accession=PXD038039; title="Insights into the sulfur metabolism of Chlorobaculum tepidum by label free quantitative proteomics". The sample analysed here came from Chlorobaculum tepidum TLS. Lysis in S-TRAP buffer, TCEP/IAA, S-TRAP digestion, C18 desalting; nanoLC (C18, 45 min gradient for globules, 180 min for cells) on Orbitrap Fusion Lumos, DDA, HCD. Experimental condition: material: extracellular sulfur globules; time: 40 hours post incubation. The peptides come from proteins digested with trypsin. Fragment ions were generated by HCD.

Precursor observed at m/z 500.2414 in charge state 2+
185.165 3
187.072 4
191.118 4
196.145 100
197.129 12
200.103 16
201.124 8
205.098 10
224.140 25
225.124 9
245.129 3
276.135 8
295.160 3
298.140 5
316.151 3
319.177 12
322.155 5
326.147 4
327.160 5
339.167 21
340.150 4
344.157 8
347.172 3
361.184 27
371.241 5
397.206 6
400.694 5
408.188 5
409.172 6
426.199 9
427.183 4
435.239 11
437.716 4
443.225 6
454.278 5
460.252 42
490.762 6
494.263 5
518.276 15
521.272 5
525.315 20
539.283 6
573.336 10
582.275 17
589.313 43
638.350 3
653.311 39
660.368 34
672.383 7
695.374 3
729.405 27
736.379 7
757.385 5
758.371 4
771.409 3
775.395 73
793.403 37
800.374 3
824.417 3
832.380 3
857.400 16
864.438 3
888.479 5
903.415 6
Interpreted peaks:
322.155 y2 +M[Oxidation]R
435.239 y3 +L
582.275 y4 +M[Oxidation]
653.311 y5 +A
327.160 y5++
800.374 y6 +F
400.694 y6++
857.400 y7 +G
200.103 b3 +AAG
347.172 b4 +F
371.241 y3-CH4SO
518.276 y4-CH4SO
589.313 y5-CH4SO
295.160 y5-CH4SO++
736.379 y6-CH4SO
793.403 y7-CH4SO
864.438 y8-CH4SO
319.177 a4
ID: AAGFAM[Oxidation]LM[Oxidation]R (confidence 90%)
Calculated mass: 998.4678 Da | Mass error: +0.5 ppm | Intensity explained: 30% | Bonds covered: 6 of 8 | Observed mass: 998.468 Da | Order taken from the database: M8-R9